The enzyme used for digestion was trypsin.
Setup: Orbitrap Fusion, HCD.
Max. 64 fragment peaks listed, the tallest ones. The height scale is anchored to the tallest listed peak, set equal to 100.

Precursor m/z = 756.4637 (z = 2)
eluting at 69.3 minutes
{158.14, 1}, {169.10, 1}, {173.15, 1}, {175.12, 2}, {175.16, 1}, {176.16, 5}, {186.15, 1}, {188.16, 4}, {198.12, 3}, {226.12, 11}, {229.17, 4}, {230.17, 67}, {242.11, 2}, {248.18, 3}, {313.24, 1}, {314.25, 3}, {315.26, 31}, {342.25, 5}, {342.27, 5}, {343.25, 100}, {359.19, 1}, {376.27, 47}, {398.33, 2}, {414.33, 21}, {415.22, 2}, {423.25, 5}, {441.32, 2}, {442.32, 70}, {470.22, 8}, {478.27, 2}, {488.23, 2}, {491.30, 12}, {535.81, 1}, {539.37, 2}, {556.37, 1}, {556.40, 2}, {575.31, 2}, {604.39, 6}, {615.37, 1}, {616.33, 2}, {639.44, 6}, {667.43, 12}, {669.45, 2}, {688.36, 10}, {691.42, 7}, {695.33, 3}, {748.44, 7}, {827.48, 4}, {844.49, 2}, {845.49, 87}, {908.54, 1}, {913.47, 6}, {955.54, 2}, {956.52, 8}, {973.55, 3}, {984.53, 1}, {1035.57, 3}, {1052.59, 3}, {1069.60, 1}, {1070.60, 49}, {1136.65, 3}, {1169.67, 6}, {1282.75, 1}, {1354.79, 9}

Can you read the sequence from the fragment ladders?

Precursor neutral mass is 1510.913 Da (m/z 756.4637, charge state 2+).

The y-ion series, read from the C-terminus, with a start of 19.018 (water plus a proton):
y1 376.27: +357.25 = K(+229.16)
y2 491.30: +115.03 = D
y3 604.39: +113.09 = L/I
y4 691.42: +87.03 = S
y5 748.44: +57.02 = G
y6 845.49: +97.05 = P
y7 973.55: +128.06 = Q
y8 1070.60: +97.05 = P
y9 1169.67: +99.07 = V
End of the y ladder to MH+: 342.25 = L/I with the terminal +229.16

b-ion series, N-terminus onward, starting at 1.007 (a proton):
b1 343.25: +342.24 = L/I with the terminal +229.16
b2 442.32: +99.07 = V
b3 539.37: +97.05 = P
b4 667.43: +128.06 = Q
b 908.54: +241.11 = a gap, not read here
b 1136.65: +228.11 = a mass that would fit D + L/I, or E + V, or M + P
Subtract the last b ion from the whole peptide (MH+, less water): 357.26 = K(+229.16)

The peptide assignment is [TMT6plex]-LVPQPGSLDK[TMT6plex], for which the calculated mass is 1510.912 Da. Telling L from I takes more than these masses.

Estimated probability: 99%
Marked peaks:
  198.12 int PQ-CO
  226.12 int PQ
  230.17 cleaved tag
  242.11 int PGS
  315.26 a1
  343.25 b1
  376.27 y1
  414.33 a2
  423.25 y6++
  442.32 b2
  470.22 int PGSLD
  478.27 y7-H2O++
  491.30 y2
  535.81 y8++
  539.37 b3
  604.39 y3
  639.44 a4
  667.43 b4
  691.42 y4
  748.44 y5
  827.48 y6-H2O
  845.49 y6
  908.54 b7
  955.54 y7-H2O
  956.52 y7-NH3
  973.55 y7
  1052.59 y8-H2O
  1070.60 y8
  1136.65 b9
  1169.67 y9